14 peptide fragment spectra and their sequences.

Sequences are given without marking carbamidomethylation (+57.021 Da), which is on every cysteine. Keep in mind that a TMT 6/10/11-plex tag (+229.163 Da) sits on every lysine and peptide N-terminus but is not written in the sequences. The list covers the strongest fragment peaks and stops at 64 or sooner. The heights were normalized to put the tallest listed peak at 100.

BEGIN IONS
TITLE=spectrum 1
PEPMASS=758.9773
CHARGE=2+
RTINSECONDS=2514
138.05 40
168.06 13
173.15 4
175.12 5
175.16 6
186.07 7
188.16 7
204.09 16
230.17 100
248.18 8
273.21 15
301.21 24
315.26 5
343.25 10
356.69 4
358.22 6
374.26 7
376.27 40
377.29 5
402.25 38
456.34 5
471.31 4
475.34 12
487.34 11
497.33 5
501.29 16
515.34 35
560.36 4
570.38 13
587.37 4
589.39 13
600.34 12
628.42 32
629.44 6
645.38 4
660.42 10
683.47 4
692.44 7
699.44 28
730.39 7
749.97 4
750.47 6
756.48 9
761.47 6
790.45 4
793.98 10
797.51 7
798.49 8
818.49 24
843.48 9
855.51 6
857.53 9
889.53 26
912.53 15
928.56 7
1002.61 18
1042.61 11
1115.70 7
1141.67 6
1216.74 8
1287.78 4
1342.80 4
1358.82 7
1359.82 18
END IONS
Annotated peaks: 230.17 tag ion, 273.21 a1, 301.21 b1, 374.26 a2, 376.27 y1, 402.25 b2, 475.34 y2, 487.34 a3, 497.33 b3-H2O, 515.34 b3, 589.39 y3, 628.42 b4, 660.42 y4, 749.97 precursor-H2O 2+, 750.47 precursor-NH3 2+, 756.48 b6, 761.47 y5, 818.49 y6, 857.53 b7, 889.53 y7, 928.56 b8, 1002.61 y8, 1042.61 b9, 1115.70 y9, 1141.67 b10, 1216.74 y10
Peptide call: ATILAGTANVK, 99%
Intensity explained: 58% | Backbone bonds with an ion: 10 of 10 | Protein match: Golgin subfamily A member 5 (GOLGA5, Q8TBA6) | Taxon: Homo sapiens | Stretches of unproven order: none

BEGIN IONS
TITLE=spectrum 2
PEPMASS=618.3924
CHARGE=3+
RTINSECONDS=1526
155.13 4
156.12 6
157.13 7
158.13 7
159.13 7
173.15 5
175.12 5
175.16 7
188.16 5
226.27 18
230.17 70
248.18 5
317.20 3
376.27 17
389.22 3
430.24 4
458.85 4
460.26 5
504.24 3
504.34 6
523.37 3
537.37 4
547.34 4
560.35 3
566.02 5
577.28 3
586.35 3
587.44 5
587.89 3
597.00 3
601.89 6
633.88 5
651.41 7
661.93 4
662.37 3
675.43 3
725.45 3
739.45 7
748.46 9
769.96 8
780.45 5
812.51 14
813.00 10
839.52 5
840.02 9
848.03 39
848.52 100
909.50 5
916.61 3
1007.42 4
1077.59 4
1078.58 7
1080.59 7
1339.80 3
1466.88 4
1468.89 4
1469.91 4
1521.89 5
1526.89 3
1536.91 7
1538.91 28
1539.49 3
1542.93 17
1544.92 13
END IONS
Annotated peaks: 230.17 tag ion, 376.27 y1, 504.34 y2, 537.37 b3 2+, 587.44 b1, 601.89 b4 2+, 633.88 y6 2+, 651.41 y3, 675.43 b5 2+, 739.45 b6 2+, 780.45 y4, 909.50 y5
Peptide call: KKEEFQK, 90%
Intensity explained: 24% | Backbone bonds with an ion: 6 of 6 | Protein match: Protein ERGIC-53 (LMAN1, P49257) | Taxon: Homo sapiens | Stretches of unproven order: none

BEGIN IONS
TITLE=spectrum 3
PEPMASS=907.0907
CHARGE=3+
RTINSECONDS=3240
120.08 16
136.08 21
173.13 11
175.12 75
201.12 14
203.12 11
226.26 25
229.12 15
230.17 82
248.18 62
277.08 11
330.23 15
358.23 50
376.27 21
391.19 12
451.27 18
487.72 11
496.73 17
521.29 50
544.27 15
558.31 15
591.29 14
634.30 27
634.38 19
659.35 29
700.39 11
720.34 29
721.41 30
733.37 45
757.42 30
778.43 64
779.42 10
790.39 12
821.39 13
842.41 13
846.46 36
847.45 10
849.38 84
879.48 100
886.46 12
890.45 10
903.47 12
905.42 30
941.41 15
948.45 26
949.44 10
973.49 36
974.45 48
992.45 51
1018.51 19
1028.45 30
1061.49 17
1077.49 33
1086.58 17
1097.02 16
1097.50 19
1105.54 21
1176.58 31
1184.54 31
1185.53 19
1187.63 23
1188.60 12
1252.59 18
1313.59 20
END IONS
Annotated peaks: 136.08 Y immonium, 175.12 y1, 230.17 tag ion, 451.27 y3, 558.31 b3, 659.35 b4, 790.39 b5, 905.42 b6, 941.41 y7, 974.45 b7-H2O, 992.45 b7, 1028.45 y8, 1105.54 b8, 1176.58 b9, 1184.54 y10, 1313.59 y11
Peptide call: AQETMDSLAMVEGVSSCQDLYR, 99%
Intensity explained: 31% | Backbone bonds with an ion: 13 of 21 | Protein match: Dynein axonemal assembly factor 5 (DNAAF5, Q86Y56) | Taxon: Homo sapiens | Stretches of unproven order: A1-E3, M10-V11, G13-V14, S16-D19, L20-Y21

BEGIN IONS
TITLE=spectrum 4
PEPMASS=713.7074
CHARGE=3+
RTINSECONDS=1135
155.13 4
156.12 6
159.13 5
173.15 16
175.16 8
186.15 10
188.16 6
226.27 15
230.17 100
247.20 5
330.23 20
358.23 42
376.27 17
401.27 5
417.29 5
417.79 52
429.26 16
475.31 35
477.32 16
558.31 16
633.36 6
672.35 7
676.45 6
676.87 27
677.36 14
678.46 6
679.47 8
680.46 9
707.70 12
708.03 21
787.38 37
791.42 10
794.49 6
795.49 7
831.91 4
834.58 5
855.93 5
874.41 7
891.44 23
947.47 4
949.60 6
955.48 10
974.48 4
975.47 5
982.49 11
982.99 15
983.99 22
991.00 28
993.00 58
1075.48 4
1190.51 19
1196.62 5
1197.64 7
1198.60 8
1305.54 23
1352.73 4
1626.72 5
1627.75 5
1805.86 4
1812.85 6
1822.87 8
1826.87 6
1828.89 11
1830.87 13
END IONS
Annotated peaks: 230.17 tag ion, 330.23 a1, 358.23 b1, 376.27 y1, 401.27 a2, 417.79 y3 2+, 429.26 b2, 475.31 y4 2+, 477.32 y2, 558.31 b3, 633.36 y7 2+, 672.35 b4, 676.87 y8 2+, 707.70 precursor-H2O 3+, 708.03 precursor-NH3 3+, 787.38 b5, 831.91 b11 2+, 834.58 y3, 855.93 y11 2+, 874.41 b6, 891.44 y12 2+, 949.60 y4, 1075.48 b8, 1190.51 b9, 1305.54 b10, 1352.73 y8
Peptide call: QAENDSSNDDKTK, 99%
Intensity explained: 58% | Backbone bonds with an ion: 11 of 12 | Protein match: Serrate RNA effector molecule homolog (SRRT, Q9BXP5) | Taxon: Homo sapiens | Stretches of unproven order: S7-N8

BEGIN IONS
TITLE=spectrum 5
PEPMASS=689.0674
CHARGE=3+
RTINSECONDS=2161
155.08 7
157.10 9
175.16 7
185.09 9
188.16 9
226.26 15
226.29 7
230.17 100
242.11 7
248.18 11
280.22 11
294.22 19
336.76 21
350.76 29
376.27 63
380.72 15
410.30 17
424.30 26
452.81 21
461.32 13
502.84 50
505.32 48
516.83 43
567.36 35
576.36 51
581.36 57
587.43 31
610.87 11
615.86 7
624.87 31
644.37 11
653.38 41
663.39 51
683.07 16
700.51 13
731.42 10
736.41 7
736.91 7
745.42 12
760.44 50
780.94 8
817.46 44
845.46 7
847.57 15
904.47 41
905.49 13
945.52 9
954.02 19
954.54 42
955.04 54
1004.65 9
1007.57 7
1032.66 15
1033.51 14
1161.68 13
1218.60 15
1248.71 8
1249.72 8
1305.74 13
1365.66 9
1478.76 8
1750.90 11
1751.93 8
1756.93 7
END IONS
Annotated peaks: 155.08 internal GP, 157.10 internal PS-CO, 185.09 internal PS, 230.17 tag ion, 242.11 internal SGP, 294.22 b1 2+, 350.76 b2 2+, 376.27 y1, 380.72 y5 2+, 424.30 b3 2+, 452.81 b4 2+, 505.32 y2, 516.83 b5 2+, 576.36 y3, 581.36 b6 2+, 587.43 b1, 615.86 b7-H2O 2+, 624.87 b7 2+, 644.37 b8-H2O 2+, 653.38 b8 2+, 663.39 y4, 683.07 precursor-H2O 3+, 700.51 b2, 736.41 b10-H2O 2+, 736.91 b10-NH3 2+, 745.42 b10 2+, 760.44 y5, 780.94 b11 2+, 817.46 y6, 845.46 b12 2+, 847.57 b3, 1032.66 b5, 1218.60 y10, 1305.74 b8, 1478.76 y12
Peptide call: KLFGQESGPSAEK, 99%
Intensity explained: 65% | Backbone bonds with an ion: 12 of 12 | Protein match: FUN14 domain-containing protein 2 (FUNDC2, Q9BWH2) | Taxon: Homo sapiens | Stretches of unproven order: none

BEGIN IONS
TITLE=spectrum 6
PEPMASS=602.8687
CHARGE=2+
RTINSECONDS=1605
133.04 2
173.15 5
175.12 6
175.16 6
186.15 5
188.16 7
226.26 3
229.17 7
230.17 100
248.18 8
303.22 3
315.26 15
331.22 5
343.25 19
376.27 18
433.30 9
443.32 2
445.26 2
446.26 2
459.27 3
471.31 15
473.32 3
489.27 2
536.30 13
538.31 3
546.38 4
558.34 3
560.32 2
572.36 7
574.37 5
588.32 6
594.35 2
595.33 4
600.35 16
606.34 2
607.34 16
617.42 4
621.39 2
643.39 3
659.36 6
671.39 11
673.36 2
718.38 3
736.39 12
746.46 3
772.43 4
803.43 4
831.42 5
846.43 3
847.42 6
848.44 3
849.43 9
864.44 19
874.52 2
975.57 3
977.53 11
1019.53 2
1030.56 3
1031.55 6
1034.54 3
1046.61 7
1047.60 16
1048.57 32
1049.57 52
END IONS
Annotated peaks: 230.17 tag ion, 303.22 a1, 331.22 b1, 376.27 y1, 433.30 y2, 459.27 b2, 546.38 y3, 560.32 a3, 588.32 b3, 594.35 precursor-NH3 2+, 617.42 y4, 659.36 b4, 746.46 y5, 772.43 b5, 874.52 y6
Peptide call: TQEALGK, 90%
Intensity explained: 30% | Backbone bonds with an ion: 6 of 6 | Protein match: TRAF3-interacting protein 1 (TRAF3IP1, Q8TDR0) | Taxon: Homo sapiens | Stretches of unproven order: none

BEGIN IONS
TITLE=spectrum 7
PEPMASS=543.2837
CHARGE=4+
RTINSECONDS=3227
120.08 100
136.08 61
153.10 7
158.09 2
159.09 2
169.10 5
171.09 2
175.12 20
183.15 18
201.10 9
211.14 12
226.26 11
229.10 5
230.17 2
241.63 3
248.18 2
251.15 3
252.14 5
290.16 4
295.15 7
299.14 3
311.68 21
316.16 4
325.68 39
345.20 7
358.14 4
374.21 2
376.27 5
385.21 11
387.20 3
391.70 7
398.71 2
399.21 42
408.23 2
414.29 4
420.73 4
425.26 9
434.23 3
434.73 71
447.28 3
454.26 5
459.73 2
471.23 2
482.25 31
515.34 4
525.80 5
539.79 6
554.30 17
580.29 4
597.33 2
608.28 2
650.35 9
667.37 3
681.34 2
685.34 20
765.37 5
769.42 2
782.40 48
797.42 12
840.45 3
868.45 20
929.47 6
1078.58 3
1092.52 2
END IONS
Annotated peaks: 120.08 F immonium, 136.08 Y immonium, 158.09 y1-NH3, 169.10 internal PA, 175.12 y1, 183.15 internal PL-CO, 201.10 internal PM-CO, 211.14 internal PL, 229.10 internal PM, 230.17 tag ion, 241.63 b2 2+, 251.15 internal LH, 290.16 b3 2+, 295.15 y2-NH3, 316.16 internal PAF, 325.68 b4 2+, 345.20 b1, 358.14 internal PME, 374.21 internal PLY, 387.20 internal PAFA, 391.70 y6 2+, 399.21 b5 2+, 408.23 y3-NH3, 425.26 y3, 434.73 b6 2+, 454.26 a2, 471.23 internal PMEL, 482.25 b2, 539.79 b8 2+, 554.30 y4, 597.33 internal PAFAPL, 608.28 internal PMELH, 650.35 b4, 685.34 y5, 765.37 y6-NH3, 769.42 a5, 782.40 y6, 797.42 b5, 840.45 a6, 868.45 b6, 929.47 y7, 1078.58 b8, 1092.52 y8
Peptide call: DHPAFAPLYFPMELHR, 99%
Intensity explained: 86% | Backbone bonds with an ion: 13 of 15 | Protein match: Heme oxygenase 2 (HMOX2, P30519) | Taxon: Homo sapiens | Stretches of unproven order: P7-L8, L14-H15

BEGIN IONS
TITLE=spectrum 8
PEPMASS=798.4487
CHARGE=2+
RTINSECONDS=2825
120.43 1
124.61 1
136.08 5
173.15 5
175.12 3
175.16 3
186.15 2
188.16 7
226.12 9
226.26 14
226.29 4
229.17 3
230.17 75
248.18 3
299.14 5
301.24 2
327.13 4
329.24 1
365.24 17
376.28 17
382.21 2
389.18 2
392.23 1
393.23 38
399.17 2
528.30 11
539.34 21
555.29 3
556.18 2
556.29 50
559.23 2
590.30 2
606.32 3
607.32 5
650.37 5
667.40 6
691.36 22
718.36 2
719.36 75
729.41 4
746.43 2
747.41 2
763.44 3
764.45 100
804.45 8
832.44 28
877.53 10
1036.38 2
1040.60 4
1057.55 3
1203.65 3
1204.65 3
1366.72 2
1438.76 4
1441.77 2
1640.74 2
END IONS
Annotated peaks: 136.08 Y immonium, 226.12 internal PQ, 230.17 tag ion, 299.14 internal YY-CO, 327.13 internal YY, 365.24 a1, 376.28 y1, 389.18 internal PQY, 393.23 b1, 528.30 a2, 539.34 y2, 556.29 b2, 650.37 y3-NH3, 667.40 y3, 691.36 a3, 719.36 b3, 764.45 y4, 804.45 a4, 832.44 b4, 877.53 y5, 1040.60 y6, 1057.55 b6, 1203.65 y7, 1204.65 y7 13C
Peptide call: YYYIPQYK, 99%
Intensity explained: 84% | Backbone bonds with an ion: 7 of 7 | Protein match: NADH dehydrogenase [ubiquinone] 1 alpha subcomplex assembly factor 2 (NDUFAF2, Q8N183) | Taxon: Homo sapiens | Stretches of unproven order: none

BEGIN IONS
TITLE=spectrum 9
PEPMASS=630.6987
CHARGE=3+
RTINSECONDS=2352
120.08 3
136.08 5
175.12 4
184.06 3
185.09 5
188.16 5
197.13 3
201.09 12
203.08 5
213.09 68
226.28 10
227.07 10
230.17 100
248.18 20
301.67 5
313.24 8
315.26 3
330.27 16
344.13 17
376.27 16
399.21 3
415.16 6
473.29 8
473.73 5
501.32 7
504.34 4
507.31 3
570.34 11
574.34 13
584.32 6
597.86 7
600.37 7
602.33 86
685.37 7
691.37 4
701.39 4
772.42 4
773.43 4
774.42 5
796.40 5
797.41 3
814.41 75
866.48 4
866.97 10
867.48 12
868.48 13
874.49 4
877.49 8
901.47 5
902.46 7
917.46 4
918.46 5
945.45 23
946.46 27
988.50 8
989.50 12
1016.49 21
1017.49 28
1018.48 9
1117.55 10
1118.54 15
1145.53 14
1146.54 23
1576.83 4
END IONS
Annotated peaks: 120.08 F immonium, 230.17 tag ion, 315.26 a1, 376.27 y1, 501.32 b3, 504.34 y2, 507.31 b7 2+, 685.37 b10-NH3 2+, 774.42 y11 2+, 877.49 y5
Peptide call: LGTINERPEFQK, 90%
Intensity explained: 18% | Backbone bonds with an ion: 5 of 11 | Protein match: PAN2-PAN3 deadenylation complex subunit PAN3 (PAN3, Q58A45) | Taxon: Homo sapiens | Stretches of unproven order: G2-T3, I4-R7, P8-F10

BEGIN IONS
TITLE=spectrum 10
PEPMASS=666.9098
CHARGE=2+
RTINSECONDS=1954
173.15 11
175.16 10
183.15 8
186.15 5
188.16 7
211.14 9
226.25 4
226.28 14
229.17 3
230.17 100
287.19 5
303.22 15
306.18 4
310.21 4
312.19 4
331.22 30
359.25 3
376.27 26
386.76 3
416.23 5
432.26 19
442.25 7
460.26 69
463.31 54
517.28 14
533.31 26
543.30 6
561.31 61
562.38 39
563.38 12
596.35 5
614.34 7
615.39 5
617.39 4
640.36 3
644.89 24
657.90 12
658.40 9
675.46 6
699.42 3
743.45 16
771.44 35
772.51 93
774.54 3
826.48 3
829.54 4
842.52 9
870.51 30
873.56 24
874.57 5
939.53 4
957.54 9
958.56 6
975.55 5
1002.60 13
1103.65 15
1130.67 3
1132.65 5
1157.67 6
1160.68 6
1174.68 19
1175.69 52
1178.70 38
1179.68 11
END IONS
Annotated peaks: 183.15 internal PI-CO, 211.14 internal PI, 230.17 tag ion, 303.22 a1, 310.21 internal PIV, 312.19 internal TPI, 331.22 b1, 359.25 y1-NH3, 376.27 y1, 386.76 y5 2+, 432.26 a2, 442.25 b2-H2O, 460.26 b2, 463.31 y2, 533.31 a3, 543.30 b3-H2O, 561.31 b3, 657.90 precursor-H2O 2+, 658.40 precursor-NH3 2+, 675.46 y4, 743.45 a5, 771.44 b5, 772.51 y5, 842.52 a6, 870.51 b6, 873.56 y6, 939.53 b7-H2O, 957.54 b7, 1002.60 y7
Peptide call: TETPIVSK, 99%
Intensity explained: 66% | Backbone bonds with an ion: 7 of 7 | Protein match: Vesicle-associated membrane protein-associated protein B/C (VAPB, O95292) | Taxon: Homo sapiens | Stretches of unproven order: none

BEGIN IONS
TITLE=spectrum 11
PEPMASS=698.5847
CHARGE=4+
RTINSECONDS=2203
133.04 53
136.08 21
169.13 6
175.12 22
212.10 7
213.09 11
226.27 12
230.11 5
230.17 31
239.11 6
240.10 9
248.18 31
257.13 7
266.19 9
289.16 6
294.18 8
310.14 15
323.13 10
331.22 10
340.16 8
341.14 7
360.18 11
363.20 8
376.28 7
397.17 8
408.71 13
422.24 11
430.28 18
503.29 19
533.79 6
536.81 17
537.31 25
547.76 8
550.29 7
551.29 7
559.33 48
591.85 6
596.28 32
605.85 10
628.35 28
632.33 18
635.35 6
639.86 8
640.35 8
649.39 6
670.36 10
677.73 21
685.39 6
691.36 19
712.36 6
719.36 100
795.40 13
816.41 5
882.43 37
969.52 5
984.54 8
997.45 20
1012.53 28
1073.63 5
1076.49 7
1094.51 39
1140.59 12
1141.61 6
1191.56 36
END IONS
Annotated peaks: 133.04 C(cam) immonium, 136.08 Y immonium, 175.12 y1, 212.10 internal QT-H2O, 213.09 internal PD, 230.11 internal QT, 230.17 tag ion, 257.13 internal QQ, 294.18 internal PPV, 310.14 internal PPD, 331.22 b1, 397.17 internal PPDS, 422.24 internal PPVQ, 430.28 b2, 503.29 y4, 547.76 y9 2+, 559.33 b3, 596.28 y10 2+, 632.33 y5, 691.36 a4, 719.36 b4, 795.40 y6, 816.41 b5, 882.43 y7, 984.54 a7, 997.45 y8, 1012.53 b7, 1076.49 y9-H2O, 1094.51 y9, 1140.59 b8, 1191.56 y10
Peptide call: TVECPPVQQTACPPDSYETQVR, 99%
Intensity explained: 67% | Backbone bonds with an ion: 15 of 21 | Protein match: Cysteine-rich motor neuron 1 protein (CRIM1, Q9NZV1) | Taxon: Homo sapiens | Stretches of unproven order: P6-V7, Q9-C12, T19-V21

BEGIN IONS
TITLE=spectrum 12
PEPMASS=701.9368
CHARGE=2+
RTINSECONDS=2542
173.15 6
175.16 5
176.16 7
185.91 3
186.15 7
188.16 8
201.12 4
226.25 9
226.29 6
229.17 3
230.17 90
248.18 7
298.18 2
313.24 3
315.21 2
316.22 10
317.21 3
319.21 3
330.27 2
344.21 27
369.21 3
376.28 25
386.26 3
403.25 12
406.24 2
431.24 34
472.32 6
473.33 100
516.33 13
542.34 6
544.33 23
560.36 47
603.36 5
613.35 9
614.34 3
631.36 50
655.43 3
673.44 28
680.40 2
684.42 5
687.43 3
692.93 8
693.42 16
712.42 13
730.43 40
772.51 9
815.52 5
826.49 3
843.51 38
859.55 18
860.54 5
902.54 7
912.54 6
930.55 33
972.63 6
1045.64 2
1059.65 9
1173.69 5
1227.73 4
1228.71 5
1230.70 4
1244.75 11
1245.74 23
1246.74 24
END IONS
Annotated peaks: 201.12 internal SL, 230.17 tag ion, 316.22 a1, 344.21 b1, 376.28 y1, 403.25 a2, 431.24 b2, 473.33 y2, 516.33 a3, 542.34 y3-H2O, 544.33 b3, 560.36 y3, 603.36 a4, 613.35 b4-H2O, 631.36 b4, 655.43 y4-H2O, 673.44 y4, 692.93 precursor-H2O 2+, 693.42 precursor-NH3 2+, 712.42 b5-H2O, 730.43 b5, 772.51 y5, 815.52 a6, 826.49 b6-NH3, 843.51 b6, 859.55 y6, 912.54 b7-H2O, 930.55 b7, 972.63 y7, 1059.65 y8
Peptide call: NSLSVLSPK, 99%
Intensity explained: 78% | Backbone bonds with an ion: 8 of 8 | Protein match: Volume-regulated anion channel subunit LRRC8C (LRRC8C, Q8TDW0) | Taxon: Homo sapiens | Stretches of unproven order: none

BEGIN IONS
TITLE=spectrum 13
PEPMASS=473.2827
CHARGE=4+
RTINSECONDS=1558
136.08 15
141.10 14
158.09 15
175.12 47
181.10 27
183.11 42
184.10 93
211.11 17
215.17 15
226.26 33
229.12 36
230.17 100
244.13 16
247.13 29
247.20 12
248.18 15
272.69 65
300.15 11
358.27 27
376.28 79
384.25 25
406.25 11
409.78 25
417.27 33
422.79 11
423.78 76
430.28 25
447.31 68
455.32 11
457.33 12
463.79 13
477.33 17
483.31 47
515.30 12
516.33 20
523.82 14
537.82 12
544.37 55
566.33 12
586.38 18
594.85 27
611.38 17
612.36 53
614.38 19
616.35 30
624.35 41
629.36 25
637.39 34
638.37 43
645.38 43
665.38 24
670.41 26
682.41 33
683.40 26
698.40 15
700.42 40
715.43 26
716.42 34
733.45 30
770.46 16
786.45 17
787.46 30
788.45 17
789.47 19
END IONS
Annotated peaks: 230.17 tag ion, 272.69 y3 2+, 358.27 y1-H2O, 376.28 y1, 384.25 b2-H2O, 423.78 b4 2+, 430.28 y2-NH3, 447.31 y2, 463.79 b5-NH3 2+, 537.82 b6 2+, 544.37 y3, 566.33 b7 2+, 594.85 b8 2+, 629.36 b9-H2O 2+, 638.37 b9 2+, 786.45 y12-H2O 2+
Peptide call: ATSKPMGGSAPAK, 99%
Intensity explained: 35% | Backbone bonds with an ion: 8 of 12 | Protein match: Cytoskeleton-associated protein 5 (CKAP5, Q14008) | Taxon: Homo sapiens | Stretches of unproven order: A1-K4, P5-M6

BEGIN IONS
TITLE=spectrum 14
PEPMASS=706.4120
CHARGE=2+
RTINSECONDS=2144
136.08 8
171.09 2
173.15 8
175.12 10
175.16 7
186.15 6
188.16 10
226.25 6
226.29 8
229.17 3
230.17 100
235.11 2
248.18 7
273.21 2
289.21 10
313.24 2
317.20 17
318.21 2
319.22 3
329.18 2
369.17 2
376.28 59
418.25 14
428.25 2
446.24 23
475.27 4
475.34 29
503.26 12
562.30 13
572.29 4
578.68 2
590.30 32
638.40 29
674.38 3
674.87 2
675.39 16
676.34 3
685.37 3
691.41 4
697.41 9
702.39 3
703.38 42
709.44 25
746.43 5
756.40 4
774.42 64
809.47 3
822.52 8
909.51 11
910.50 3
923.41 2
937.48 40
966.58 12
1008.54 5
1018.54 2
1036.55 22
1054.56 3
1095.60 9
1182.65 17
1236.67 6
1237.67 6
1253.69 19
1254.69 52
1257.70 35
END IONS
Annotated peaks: 136.08 Y immonium, 230.17 tag ion, 235.11 internal AY, 289.21 a1, 317.20 b1, 376.28 y1, 418.25 a2, 446.24 b2, 475.27 a3, 475.34 y2, 503.26 b3, 562.30 a4, 572.29 b4-H2O, 590.30 b4, 638.40 y3, 675.39 a5, 685.37 b5-H2O, 697.41 precursor-H2O 2+, 703.38 b5, 709.44 y4, 746.43 a6, 756.40 b6-H2O, 774.42 b6, 822.52 y5, 937.48 b7, 966.58 y7, 1018.54 b8-H2O, 1036.55 b8
Peptide call: SEGSLAYVK, 99%
Intensity explained: 69% | Backbone bonds with an ion: 8 of 8 | Protein match: Exocyst complex component 2 (EXOC2, Q96KP1) | Taxon: Homo sapiens | Stretches of unproven order: none

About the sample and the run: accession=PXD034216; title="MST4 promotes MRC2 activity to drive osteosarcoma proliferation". Sampled organism(s): Homo sapiens. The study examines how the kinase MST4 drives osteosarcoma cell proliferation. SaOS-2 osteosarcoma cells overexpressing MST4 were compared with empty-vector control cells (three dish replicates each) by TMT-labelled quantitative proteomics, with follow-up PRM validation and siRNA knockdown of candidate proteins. The sample: strain: SaOS-2; material: osteosarcoma cells; tmt mix: MST4 overexpression and empty vector control, three replicates each. Proteins were subjected to digestion with trypsin. Precursors were fragmented using HCD; instrument: Orbitrap Fusion.